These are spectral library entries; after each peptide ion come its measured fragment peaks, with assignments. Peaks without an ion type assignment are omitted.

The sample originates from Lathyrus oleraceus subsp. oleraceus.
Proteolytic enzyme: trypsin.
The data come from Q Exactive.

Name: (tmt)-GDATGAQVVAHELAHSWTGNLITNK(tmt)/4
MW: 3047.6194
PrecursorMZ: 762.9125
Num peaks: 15
110.0715 38 H immonium
230.1700 100 whole tag
376.2752 13 y1
490.3181 10 y2
574.3023 10 b4
591.3660 25 y3
631.3239 22 b5
702.3617 21 b6
830.4185 32 b7
929.4863 15 b8
1099.5951 11 b10
1236.6514 10 b11
1365.6951 17 b12
1478.7767 10 b13
1549.8156 12 b14
Posterior probability: 99%

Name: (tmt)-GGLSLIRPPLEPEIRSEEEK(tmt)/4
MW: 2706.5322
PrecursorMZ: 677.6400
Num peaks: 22
112.0867 7 R-NH3 immonium
230.1701 40 whole tag
287.1914 9 b1
376.2754 15 y1
437.2391 7 PPLE internal
457.2980 7 b3
505.3186 8 y2
544.3289 22 b4
629.4174 7 a5
634.3611 11 y3
657.4143 21 b5
909.5701 9 b7-NH3
926.5983 19 b7
1119.6213 35 y7
1334.8352 10 a11
1345.7148 32 y9
1362.8287 38 b11
1560.9298 22 a13
1588.9260 29 b13
1684.8888 19 y12
1781.9478 35 y13
2707.5330 100 precursor
Posterior probability: 99%

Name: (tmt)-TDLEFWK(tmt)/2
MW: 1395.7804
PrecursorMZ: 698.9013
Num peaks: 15
120.0810 9 F immonium
230.1702 100 whole tag
303.2228 6 a1
331.2179 8 b1
376.2758 49 y1
446.2447 44 b2
559.3307 11 b3
562.3556 19 y2
660.3787 6 a4
688.3721 33 b4
709.4224 11 y3
807.4452 6 a5
835.4418 12 b5
838.4653 7 y4
1021.5223 5 b6
Posterior probability: 99%

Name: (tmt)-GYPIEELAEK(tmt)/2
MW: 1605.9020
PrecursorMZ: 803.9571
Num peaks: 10
136.0758 44 Y immonium
230.1702 100 whole tag
287.1920 14 b1
376.2756 24 y1
422.2603 22 a2
450.2546 19 b2
505.3185 8 y2
576.3550 17 y3
918.4764 7 b6
1606.9095 8 precursor
Posterior probability: 99%

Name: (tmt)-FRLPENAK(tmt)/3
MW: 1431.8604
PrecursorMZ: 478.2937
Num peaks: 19
230.1700 69 whole tag
376.2751 37 y1
377.2381 16 b1
447.3124 33 y2
516.3128 100 b2-NH3
533.3381 50 b2
544.3301 10 y3-NH3
561.3556 39 y3
618.4290 11 a3
629.3972 74 b3-NH3
673.3738 9 y4-NH3
690.3978 20 y4
787.4520 37 y5
844.5253 41 a5
855.4905 14 b5-NH3
872.5182 26 b5
958.5673 10 a6
986.5610 22 b6
1432.8668 75 precursor
Posterior probability: 99%